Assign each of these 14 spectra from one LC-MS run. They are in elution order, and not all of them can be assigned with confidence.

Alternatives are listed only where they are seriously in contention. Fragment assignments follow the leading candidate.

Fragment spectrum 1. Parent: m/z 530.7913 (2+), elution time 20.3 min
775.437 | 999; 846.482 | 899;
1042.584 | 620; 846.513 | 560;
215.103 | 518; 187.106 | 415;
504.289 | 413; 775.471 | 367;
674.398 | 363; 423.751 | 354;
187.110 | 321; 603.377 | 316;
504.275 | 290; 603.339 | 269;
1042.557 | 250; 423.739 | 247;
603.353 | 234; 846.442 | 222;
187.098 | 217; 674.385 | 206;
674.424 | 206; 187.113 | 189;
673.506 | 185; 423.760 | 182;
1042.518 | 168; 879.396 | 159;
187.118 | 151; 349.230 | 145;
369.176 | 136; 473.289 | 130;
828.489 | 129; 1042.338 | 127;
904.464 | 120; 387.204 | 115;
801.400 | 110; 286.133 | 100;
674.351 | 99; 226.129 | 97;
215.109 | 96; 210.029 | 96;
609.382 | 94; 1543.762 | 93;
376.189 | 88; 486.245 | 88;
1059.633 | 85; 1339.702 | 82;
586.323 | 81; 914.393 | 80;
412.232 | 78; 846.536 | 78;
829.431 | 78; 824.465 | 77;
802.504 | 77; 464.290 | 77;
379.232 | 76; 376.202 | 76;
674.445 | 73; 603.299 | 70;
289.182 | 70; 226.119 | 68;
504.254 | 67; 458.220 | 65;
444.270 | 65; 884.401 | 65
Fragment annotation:
y3	376.189
y4	504.289
y5	603.353
y6	674.398
y7	775.437
y8	846.482
y8^2+	423.739
b2	215.103
b3	286.133
b5	458.220
y5-NH3	586.323
y8-NH3	829.431
b4-H2O	369.176
a2	187.106
Rank 1: DVATAVKNSR
Posterior probability: 0.99
Not ruled out: none in contention
From protein: Small ribosomal subunit protein bS18 (rpsR, A0A2U8NPS7) | Neutral mass: 1059.568 Da

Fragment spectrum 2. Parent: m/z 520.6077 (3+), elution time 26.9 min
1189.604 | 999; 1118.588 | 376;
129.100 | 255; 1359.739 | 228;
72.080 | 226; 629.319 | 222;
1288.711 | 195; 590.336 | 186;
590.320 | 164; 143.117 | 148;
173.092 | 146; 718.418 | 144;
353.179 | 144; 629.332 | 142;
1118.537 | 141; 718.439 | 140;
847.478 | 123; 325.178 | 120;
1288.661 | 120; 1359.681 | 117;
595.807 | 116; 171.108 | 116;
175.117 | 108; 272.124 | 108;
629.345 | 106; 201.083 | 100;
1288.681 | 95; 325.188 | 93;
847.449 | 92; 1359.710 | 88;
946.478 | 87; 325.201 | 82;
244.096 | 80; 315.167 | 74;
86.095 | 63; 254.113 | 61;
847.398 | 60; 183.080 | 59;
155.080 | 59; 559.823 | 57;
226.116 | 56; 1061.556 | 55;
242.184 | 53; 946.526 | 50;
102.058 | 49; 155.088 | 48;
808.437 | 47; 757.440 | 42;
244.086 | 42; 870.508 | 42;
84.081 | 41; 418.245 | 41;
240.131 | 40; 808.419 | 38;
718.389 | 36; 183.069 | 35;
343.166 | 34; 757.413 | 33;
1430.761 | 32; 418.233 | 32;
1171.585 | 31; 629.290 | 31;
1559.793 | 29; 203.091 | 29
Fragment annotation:
y1	175.117
y4	418.245
y6	590.320
y7	718.418
y8	847.449
y9	946.526
y10	1061.556
y11	1118.588
y12	1189.604
y13	1288.681
y14	1359.710
y15	1430.761
b2	201.083
b3	272.124
y12-H2O	1171.585
b2-H2O	183.080
b3-H2O	254.113
b4-H2O	353.179
a2	173.092
p	1559.793
immonium V	72.080
immonium K-NH3	84.081
Rank 1: EAAVAGDVEKATTAAR
Posterior probability: 0.99
Not ruled out: none in contention
From protein: Small ribosomal subunit protein bS20 (rpsT, A0ABM9GV74) | Neutral mass: 1558.801 Da

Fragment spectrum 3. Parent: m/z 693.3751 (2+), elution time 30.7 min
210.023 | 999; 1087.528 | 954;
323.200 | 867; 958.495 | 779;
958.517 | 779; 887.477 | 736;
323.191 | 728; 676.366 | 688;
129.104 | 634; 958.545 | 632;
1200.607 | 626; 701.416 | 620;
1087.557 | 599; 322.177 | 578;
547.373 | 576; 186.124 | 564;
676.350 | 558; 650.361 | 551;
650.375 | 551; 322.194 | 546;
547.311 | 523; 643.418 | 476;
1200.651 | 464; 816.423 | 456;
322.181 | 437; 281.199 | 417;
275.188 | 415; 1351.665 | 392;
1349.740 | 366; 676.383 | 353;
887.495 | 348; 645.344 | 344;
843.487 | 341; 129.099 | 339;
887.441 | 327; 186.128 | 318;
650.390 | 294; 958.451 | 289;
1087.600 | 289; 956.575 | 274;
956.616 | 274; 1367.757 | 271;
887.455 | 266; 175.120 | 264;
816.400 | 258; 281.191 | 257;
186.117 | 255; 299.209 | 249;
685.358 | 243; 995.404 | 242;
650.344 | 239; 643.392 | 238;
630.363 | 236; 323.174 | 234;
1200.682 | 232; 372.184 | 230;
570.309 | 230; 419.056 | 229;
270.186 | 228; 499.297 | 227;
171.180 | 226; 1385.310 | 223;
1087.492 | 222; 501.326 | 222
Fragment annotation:
y1	175.120
y6	630.363
y8	816.423
y9	887.455
y10	958.495
y11	1087.528
y12	1200.607
b2	186.124
b3	299.209
b5	499.297
b7	685.358
b3-H2O	281.199
Rank 1: GKLEAADAEAALAR
Posterior probability: 0.99
Not ruled out: none in contention
From protein: 3-hydroxybutyryl-CoA dehydrogenase ) (SGL43_00446, A0ABM9GRG2) | Neutral mass: 1384.736 Da

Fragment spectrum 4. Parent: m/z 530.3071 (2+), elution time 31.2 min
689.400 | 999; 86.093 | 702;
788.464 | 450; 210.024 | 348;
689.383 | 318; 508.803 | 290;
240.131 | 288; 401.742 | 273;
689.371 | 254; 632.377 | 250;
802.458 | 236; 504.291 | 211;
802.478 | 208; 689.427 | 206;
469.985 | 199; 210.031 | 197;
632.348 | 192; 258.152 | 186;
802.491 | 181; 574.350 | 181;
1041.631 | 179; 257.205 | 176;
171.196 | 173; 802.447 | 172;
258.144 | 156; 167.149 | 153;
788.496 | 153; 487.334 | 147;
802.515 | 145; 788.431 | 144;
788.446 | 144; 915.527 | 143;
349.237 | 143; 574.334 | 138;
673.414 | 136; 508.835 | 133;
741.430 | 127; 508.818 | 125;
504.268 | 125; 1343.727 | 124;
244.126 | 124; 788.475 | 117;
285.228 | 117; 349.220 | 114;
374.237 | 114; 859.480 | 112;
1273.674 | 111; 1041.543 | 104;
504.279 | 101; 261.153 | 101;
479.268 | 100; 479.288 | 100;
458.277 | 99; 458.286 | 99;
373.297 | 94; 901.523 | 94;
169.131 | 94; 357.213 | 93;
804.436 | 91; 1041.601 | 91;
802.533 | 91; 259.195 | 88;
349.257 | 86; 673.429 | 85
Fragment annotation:
y2	261.153
y3	374.237
y5	574.350
y6	673.414
y7	788.446
y8	901.523
y2-NH3	244.126
y3-NH3	357.213
Rank 1: TGLDVSLLNK
Posterior probability: 0.90
Not ruled out: none in contention
Neutral mass: 1058.600 Da

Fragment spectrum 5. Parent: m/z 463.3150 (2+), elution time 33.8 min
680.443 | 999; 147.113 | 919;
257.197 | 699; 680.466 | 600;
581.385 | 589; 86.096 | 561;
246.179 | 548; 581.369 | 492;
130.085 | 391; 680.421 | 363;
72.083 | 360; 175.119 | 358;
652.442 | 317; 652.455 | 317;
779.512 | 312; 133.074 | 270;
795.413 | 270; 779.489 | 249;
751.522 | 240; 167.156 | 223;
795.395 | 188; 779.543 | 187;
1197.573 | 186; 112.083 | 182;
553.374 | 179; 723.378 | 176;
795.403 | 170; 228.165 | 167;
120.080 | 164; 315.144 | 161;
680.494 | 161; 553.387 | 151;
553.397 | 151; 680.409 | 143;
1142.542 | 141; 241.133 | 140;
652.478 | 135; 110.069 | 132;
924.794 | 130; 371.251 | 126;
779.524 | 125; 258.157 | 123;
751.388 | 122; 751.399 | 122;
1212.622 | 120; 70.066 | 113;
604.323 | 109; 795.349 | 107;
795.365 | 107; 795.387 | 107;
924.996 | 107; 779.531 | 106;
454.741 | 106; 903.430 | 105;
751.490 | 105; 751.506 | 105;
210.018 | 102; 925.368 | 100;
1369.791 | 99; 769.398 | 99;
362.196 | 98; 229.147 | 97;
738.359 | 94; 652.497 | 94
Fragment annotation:
y1	147.113
y2	246.179
b2	258.157
b5	581.369
b6	680.443
b7	779.512
y1-NH3	130.085
b2-NH3	241.133
a7	751.522
immonium P	70.066
immonium V	72.083
immonium L/I	86.096
Rank 1: TRLPIVVK
Posterior probability: 0.98
Not ruled out: none in contention
Neutral mass: 924.615 Da

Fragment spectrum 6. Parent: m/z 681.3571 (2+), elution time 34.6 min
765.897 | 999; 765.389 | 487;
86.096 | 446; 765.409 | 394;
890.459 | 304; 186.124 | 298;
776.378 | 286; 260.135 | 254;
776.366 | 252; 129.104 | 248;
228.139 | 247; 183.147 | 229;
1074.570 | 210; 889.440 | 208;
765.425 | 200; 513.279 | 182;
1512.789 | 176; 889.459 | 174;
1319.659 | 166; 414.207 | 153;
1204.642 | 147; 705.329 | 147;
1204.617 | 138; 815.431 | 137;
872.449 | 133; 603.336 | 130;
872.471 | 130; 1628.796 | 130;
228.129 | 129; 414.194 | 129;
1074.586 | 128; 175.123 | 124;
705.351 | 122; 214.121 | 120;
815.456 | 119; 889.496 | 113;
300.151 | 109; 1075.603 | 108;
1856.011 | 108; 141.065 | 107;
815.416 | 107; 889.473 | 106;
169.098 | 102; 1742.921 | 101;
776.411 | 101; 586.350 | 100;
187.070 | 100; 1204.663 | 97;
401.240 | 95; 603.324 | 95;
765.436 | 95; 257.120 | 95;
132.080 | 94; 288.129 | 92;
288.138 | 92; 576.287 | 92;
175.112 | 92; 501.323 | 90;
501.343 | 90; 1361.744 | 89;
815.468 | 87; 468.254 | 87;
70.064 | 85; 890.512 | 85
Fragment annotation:
y6	576.287
y7	705.329
y8	776.366
y9	889.459
y11	1074.570
b2	288.138
a2	260.135
immonium L/I	86.096
Rank 1: TWGKLAEAGMAAR
Posterior probability: 0.90
Not ruled out: none in contention
Neutral mass: 1360.700 Da

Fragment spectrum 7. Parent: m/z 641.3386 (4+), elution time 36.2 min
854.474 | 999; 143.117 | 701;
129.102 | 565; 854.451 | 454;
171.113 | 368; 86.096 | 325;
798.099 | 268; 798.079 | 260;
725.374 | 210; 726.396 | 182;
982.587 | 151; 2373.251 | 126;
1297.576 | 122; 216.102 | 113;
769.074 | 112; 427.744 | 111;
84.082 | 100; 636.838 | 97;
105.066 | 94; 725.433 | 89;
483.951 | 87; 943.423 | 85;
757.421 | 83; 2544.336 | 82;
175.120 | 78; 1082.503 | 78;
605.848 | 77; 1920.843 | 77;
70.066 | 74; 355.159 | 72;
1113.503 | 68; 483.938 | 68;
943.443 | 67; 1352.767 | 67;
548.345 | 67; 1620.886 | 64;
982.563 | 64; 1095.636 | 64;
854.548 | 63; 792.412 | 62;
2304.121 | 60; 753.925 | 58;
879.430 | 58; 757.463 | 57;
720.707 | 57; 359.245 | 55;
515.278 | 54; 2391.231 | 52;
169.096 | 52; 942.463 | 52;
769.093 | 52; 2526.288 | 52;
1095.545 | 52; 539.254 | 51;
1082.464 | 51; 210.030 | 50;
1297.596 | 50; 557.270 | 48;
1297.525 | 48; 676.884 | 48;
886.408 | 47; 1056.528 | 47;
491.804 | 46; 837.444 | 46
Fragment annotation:
y1	175.120
y3	359.245
y7	757.421
y8	854.474
y8^2+	427.744
y9	982.587
y10^2+	548.345
y11^2+	605.848
y13	1352.767
y13^2+	676.884
y14^3+	483.938
y15^2+	753.925
y16	1620.886
y21^3+	726.396
y22^3+	769.074
y23^3+	798.079
b2	171.113
b9	942.463
b10	1056.528
b11^2+	557.270
y8-NH3	837.444
a2	143.117
p-H2O^4+	636.838
int. PA	169.096
int. PAAD	355.159
immonium P	70.066
immonium K-NH3	84.082
immonium L/I	86.096
Rank 1: GLSQGDRVENGPAADIKPGNNLALR
Posterior probability: 0.99
Not ruled out: none in contention
From protein: Large ribosomal subunit protein uL2 (rplB, A0ABN8UUH1) | Neutral mass: 2561.325 Da

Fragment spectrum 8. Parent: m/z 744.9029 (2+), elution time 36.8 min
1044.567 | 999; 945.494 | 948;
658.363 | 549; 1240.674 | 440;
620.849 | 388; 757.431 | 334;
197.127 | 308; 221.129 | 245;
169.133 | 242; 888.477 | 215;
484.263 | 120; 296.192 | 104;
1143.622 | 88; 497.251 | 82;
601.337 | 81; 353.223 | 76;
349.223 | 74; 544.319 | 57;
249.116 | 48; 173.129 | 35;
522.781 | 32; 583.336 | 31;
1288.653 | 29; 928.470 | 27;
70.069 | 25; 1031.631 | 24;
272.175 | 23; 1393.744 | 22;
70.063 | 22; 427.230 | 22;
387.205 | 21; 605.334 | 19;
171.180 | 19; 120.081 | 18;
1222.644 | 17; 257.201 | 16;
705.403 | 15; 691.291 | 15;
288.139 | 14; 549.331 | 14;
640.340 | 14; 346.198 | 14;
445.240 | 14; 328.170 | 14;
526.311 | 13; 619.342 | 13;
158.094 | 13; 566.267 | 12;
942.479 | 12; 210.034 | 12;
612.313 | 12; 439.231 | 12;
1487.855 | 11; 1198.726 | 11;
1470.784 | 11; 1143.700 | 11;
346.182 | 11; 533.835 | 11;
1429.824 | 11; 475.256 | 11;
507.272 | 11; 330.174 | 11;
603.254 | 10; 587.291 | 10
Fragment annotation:
y7	658.363
y8	757.431
y11	1044.567
y11^2+	522.781
y12	1143.622
y13	1240.674
y13^2+	620.849
b3	346.182
b4	445.240
b5	544.319
b6	601.337
b9	888.477
b10	945.494
y1-NH3	158.094
y10-NH3	928.470
b3-H2O	328.170
b4-H2O	427.230
b5-H2O	526.311
b6-H2O	583.336
a2	221.129
int. PV-CO	169.133
int. PV	197.127
int. VGM	288.139
int. PVVG	353.223
int. VVGM	387.205
int. PVVGM	484.263
immonium P	70.063
immonium F	120.081
Rank 1: TFPVVGMVGGGQLAR
Posterior probability: 0.99
Not ruled out: none in contention
From protein: N5-carboxyaminoimidazole ribonucleotide synthase (purK, A0ABM9H7Z4) | Neutral mass: 1487.791 Da

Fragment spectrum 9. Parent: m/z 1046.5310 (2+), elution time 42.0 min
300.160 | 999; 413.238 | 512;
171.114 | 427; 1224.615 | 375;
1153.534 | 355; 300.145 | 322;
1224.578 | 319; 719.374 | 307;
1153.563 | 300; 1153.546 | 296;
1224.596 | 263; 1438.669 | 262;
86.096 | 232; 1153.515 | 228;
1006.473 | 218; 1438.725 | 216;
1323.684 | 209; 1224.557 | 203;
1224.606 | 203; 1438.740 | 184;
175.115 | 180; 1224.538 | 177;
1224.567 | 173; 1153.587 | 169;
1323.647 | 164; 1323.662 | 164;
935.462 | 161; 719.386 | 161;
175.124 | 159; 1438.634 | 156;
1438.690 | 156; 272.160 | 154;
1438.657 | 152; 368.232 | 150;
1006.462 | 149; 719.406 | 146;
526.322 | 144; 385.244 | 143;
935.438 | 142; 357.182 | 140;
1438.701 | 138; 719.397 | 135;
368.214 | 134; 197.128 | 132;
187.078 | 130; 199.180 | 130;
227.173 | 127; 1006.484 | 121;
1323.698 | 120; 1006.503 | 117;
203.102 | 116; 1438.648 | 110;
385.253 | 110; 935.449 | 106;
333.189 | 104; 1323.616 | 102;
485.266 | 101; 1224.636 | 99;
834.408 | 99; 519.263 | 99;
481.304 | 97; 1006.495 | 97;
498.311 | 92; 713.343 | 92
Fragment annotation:
y3	333.189
y7	719.374
y8	834.408
y9	935.438
y10	1006.484
y11	1153.546
y12	1224.578
y13	1323.647
y14	1438.690
b2	171.114
b3	300.160
b4	413.238
b5	526.322
a3	272.160
a4	385.244
immonium L/I	86.096
Rank 1: LGELLGADVAFATDTVGESAR
Posterior probability: 0.99
Not ruled out: none in contention
From protein: Phosphoglycerate kinase (pgk, A0ABN8V585) | Neutral mass: 2091.047 Da

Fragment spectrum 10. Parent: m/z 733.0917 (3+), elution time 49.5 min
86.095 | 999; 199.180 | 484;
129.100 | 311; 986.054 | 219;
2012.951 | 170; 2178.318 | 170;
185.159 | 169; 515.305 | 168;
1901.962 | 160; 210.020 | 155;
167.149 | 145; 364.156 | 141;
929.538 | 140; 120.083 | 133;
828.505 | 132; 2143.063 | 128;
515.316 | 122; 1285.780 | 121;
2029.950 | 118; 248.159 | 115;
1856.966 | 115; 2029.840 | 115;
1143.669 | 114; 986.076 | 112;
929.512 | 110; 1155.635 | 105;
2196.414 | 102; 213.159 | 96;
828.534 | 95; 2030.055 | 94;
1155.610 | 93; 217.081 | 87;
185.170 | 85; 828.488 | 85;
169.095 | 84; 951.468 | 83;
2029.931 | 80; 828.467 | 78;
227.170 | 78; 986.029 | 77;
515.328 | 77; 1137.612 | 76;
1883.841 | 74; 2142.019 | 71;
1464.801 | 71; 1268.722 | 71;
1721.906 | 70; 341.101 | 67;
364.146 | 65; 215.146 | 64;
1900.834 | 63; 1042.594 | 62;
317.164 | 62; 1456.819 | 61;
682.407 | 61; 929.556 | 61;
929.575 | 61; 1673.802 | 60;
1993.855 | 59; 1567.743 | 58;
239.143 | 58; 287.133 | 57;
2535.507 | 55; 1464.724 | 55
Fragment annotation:
y2	248.159
y5	515.316
y8	828.488
y9	929.538
y11	1143.669
y19^2+	986.054
y20^2+	1042.594
b11	1155.635
b12	1268.722
y1-H2O	129.100
b11-H2O	1137.612
a2	199.180
int. TGQ	287.133
immonium L/I	86.095
Rank 1: LIDGAVRDLTTITGQKPAVTK
Posterior probability: 0.90
Not ruled out: none in contention
From protein: Large ribosomal subunit protein uL5 (rplE, A0ABN8UUK2) | Neutral mass: 2196.253 Da

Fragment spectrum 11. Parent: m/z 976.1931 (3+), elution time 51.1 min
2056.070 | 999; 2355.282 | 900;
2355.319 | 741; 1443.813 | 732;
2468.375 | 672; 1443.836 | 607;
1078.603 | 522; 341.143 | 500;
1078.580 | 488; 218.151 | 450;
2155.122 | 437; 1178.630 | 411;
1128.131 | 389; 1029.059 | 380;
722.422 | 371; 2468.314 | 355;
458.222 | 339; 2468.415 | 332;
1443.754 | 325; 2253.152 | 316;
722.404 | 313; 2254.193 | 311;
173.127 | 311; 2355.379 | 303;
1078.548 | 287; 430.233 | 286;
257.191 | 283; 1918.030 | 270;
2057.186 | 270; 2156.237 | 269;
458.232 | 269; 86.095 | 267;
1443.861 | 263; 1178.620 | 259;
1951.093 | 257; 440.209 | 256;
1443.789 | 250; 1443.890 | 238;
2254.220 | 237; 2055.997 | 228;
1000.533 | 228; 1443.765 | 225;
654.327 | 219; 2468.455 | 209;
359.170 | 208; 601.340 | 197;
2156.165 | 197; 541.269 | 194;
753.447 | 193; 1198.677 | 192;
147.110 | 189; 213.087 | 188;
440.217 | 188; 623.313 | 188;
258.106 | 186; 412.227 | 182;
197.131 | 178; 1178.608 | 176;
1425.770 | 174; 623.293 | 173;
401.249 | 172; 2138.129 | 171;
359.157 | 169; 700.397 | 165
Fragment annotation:
y1	147.110
y2	218.151
y8	700.397
y14	1443.789
y14^2+	722.404
y19^2+	1000.533
y21	2156.165
y21^2+	1078.580
y23^2+	1178.630
b3	258.106
b4	359.157
b5	458.222
b24	2468.314
y14-H2O	1425.770
y21-H2O	2138.129
b4-H2O	341.143
b5-H2O	440.217
a5	430.233
immonium L/I	86.095
Rank 1: AGETVITVVGNLVDDPELRFTPSGAAVAK
Posterior probability: 0.90
Not ruled out: none in contention
Neutral mass: 2925.557 Da

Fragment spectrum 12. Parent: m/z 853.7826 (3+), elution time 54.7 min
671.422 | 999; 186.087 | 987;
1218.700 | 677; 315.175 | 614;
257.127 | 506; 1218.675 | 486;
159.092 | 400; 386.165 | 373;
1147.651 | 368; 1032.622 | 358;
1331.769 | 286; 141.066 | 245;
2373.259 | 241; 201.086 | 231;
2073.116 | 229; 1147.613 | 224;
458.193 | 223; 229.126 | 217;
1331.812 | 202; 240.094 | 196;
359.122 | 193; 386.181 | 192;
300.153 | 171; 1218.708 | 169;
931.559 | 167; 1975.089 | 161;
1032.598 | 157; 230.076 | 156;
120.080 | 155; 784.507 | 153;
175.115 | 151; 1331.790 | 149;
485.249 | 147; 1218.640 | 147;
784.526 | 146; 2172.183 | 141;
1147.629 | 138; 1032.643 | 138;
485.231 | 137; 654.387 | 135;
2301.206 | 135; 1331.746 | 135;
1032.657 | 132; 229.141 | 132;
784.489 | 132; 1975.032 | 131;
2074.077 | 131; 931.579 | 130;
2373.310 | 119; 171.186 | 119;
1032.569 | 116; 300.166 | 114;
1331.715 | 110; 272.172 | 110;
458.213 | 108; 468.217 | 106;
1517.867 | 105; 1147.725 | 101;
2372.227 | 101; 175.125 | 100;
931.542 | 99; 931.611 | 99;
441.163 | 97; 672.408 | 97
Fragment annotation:
y6	671.422
y7	784.507
y8	931.579
y9	1032.622
y10	1147.651
y11	1218.675
y12	1331.769
y13	1517.867
y17	1975.032
y18	2074.077
y21	2373.259
b2	186.087
b3	257.127
b4	386.165
b5	485.231
y6-NH3	654.387
b3-NH3	240.094
b5-NH3	468.217
a3	229.126
int. AE	201.086
int. ND	230.076
int. NDE	359.122
immonium F	120.080
immonium W	159.092
Rank 1: NAAEVVNDEVWLADTFIPTVAKR selected as M+1
Posterior probability: 0.80
Not ruled out: NAAEVVDDEVWLADTFIPTVAKR (0.10)
Different peptides fit this precursor.
Neutral mass: 2558.326 Da (M+1 peak)

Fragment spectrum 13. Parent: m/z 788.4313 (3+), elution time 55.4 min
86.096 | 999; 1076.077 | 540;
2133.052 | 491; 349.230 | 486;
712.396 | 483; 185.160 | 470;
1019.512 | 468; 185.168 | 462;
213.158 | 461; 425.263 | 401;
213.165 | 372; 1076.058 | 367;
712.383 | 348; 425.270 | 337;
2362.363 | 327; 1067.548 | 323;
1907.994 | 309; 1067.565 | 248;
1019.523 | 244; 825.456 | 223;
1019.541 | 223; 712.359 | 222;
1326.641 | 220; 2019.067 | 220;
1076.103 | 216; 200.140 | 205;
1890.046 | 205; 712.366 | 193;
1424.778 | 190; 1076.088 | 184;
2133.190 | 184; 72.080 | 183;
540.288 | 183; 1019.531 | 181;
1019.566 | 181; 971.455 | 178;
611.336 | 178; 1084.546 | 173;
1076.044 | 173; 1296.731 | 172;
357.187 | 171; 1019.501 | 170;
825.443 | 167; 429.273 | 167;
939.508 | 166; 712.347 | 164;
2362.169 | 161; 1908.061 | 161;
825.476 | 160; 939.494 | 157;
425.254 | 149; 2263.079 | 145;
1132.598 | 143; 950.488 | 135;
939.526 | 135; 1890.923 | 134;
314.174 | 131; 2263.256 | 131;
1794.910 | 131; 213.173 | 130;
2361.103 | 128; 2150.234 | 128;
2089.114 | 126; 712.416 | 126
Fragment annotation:
y3	425.263
y4	540.288
y5	611.336
y6	712.366
y7	825.456
y8	939.494
y10	1067.565
y16	1794.910
y18^2+	1019.523
y19^2+	1076.058
y20^2+	1132.598
b2	213.158
b11	1296.731
b13	1424.778
y19-NH3^2+	1067.548
a2	185.168
immonium V	72.080
immonium L/I	86.096
Rank 1: VLLENLLRTEDGANITADHIR
Posterior probability: 0.99
Not ruled out: none in contention
Neutral mass: 2362.272 Da

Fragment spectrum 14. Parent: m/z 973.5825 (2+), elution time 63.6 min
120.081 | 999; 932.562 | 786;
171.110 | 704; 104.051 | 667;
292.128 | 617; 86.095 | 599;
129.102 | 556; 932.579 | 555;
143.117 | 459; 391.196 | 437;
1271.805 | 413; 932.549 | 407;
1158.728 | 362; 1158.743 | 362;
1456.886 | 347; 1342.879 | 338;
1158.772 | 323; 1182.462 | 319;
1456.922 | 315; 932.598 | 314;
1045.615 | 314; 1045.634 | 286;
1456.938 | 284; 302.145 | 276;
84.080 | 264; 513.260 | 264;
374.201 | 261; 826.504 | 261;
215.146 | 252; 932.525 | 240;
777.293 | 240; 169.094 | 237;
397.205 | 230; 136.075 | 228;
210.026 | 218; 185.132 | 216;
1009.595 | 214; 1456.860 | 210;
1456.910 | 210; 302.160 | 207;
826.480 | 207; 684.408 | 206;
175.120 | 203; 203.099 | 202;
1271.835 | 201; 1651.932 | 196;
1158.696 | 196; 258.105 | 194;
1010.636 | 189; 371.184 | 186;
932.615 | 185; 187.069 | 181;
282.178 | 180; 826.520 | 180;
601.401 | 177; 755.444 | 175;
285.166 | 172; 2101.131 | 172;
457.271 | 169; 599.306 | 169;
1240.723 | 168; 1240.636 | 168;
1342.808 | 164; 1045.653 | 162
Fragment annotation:
y1	175.120
y8	932.562
y9	1045.634
y10	1158.728
y11	1271.805
y13	1456.886
b3	292.128
b4	391.196
immonium L/I	86.095
immonium F	120.081
immonium Y	136.075
Rank 1: SGFVVNALLIPYLLSAIR
Posterior probability: 0.90
Not ruled out: none in contention
Neutral mass: 1945.150 Da

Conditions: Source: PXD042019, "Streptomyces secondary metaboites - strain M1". The sample originates from Streptomyces globisporus. A Streptomyces globisporus isolate (strain M1) from the rhizosphere of a traditional medicinal plant was characterised as a source of antimicrobial secondary metabolites. Its intracellular proteome from mycelium of a three-day broth culture was profiled by a single label-free shotgun proteomics run. Sample conditions: strain: M1 (rhizosphere isolate); material: mycelium (intracellular proteins); time: 3 days; extract: tryptic/Lys-C peptides of TCA-precipitated protein. Proteins were subjected to digestion with trypsin. Acquired on TripleTOF 5600.